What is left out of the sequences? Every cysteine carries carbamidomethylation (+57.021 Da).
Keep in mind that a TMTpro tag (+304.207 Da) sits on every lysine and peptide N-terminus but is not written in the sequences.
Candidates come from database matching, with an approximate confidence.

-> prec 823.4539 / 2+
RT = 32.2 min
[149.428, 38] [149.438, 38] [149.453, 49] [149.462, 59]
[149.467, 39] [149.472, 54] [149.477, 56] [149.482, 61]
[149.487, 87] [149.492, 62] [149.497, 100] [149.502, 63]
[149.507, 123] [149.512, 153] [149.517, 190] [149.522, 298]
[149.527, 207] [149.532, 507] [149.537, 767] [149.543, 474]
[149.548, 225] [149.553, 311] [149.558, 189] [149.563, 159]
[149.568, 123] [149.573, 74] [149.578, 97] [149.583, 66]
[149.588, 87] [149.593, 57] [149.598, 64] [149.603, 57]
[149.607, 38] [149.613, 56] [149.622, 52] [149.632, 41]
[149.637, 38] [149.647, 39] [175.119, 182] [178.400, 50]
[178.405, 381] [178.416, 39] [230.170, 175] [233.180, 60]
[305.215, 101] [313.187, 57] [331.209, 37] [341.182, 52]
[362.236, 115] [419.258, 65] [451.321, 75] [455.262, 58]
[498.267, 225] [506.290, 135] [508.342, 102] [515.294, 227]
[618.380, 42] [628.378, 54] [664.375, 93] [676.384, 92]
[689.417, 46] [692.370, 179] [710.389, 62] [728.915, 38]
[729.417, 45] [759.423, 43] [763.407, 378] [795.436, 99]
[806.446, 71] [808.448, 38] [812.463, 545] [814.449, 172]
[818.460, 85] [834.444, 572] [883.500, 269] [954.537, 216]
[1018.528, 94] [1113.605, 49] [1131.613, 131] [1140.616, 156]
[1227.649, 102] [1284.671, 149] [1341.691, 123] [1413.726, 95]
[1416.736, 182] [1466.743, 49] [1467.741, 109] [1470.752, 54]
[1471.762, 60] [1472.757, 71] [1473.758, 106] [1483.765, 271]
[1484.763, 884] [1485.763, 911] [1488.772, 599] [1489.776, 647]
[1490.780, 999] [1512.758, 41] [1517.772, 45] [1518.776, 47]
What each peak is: 175.119: y1 +R | 331.209: y3 +GV | 515.294: y5 +PS | 628.378: y6 +L | 812.463: y8 +PS | 883.500: y9 +A | 954.537: y10 +A | 1140.616: y11 +W | 1227.649: y12 +S | 1284.671: y13 +G | 362.236: b1 +G | 419.258: b2 +G | 506.290: b3 +S | 692.370: b4 +W | 763.407: b5 +A | 834.444: b6 +A | 1018.528: b8 +PS | 1131.613: b9 +L | 498.267: y5-NH3 | 795.436: y8-NH3 | 1113.605: b9-H2O | 664.375: a4 | 806.446: a6 | 814.449: precursor-H2O++ | 341.182: internal PSGV | 305.215: whole tag
Peptide: GGSWAAPSLPSGVR
P(correct): 99%
Modifications: only the fixed ones
Formula: C67[13C]7H117N19[15N]2O21
Bonds covered: 10 of 13
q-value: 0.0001
Protein match: PWWP domain-containing DNA repair factor 3A (PWWP3A, Q2TAK8)
Residues: 247-260
Taxon: Homo sapiens
Residues whose order the peaks leave open: P7-S8, P10-S11, G12-V13

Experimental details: Sample from Homo sapiens. Cells lysed in 8 M urea/EPPS, reduced (TCEP), alkylated (iodoacetamide), methanol-chloroform precipitated, trypsin digested, TMT labelled and fractionated; analysed on Orbitrap Fusion Lumos. Protein digestion was performed with trypsin. Fragmentation: HCD; instrument: Orbitrap Fusion Lumos.